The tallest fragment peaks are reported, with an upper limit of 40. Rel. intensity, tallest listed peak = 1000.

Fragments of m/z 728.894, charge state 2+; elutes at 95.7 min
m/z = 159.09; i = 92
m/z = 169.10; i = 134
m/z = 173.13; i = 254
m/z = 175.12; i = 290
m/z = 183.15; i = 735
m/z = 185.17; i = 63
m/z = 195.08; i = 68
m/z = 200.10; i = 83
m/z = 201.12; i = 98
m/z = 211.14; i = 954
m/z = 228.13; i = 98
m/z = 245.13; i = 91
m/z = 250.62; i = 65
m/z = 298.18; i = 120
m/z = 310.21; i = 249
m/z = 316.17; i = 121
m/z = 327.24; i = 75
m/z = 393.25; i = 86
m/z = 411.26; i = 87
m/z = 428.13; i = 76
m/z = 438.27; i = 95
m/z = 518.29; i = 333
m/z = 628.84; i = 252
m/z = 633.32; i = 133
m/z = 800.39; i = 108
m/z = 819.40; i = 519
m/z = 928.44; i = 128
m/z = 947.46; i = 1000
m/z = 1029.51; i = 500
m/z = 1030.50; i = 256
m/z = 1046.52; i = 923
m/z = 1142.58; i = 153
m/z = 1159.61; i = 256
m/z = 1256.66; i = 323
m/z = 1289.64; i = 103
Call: LSPLVQWDTIER
Reliability: almost certain
Next best: nothing close
Mods: none
Calculated mass: 1455.7722 Da
Matched intensity: 79%
Bonds covered: 8 of 11
Precursor neutral mass: 1455.773 Da
Order not shown by the fragments: L1-S2, T9-E11
Peak assignments: 947.46: y7, 211.14: int PL, 1046.52: y8, 183.15: int PL-CO, 819.40: y6, 518.29: y4, 1256.66: y10, 175.12: y1, 1159.61: y9, 173.13: a2, 628.84: y10²⁺, 310.21: int PLV, 1142.58: y9-NH3, 633.32: y5, 298.18: b3, 201.12: b2, 228.13: int VQ, 438.27: int PLVQ, 159.09: immonium W, 411.26: b4, 393.25: b4-H2O

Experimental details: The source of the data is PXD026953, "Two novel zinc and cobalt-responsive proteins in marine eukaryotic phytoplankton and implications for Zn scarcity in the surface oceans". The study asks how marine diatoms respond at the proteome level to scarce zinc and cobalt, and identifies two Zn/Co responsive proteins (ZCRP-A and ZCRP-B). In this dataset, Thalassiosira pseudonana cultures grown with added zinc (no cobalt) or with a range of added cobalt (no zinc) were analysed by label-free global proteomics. The sample: organism: Thalassiosira pseudonana; strain: CCMP1335; material: whole cells; treatment: cobalt added (no zinc); time: log phase; medium: EDTA-buffered trace metal seawater medium. Enzyme: trypsin. The instrument in this experiment was Q Exactive.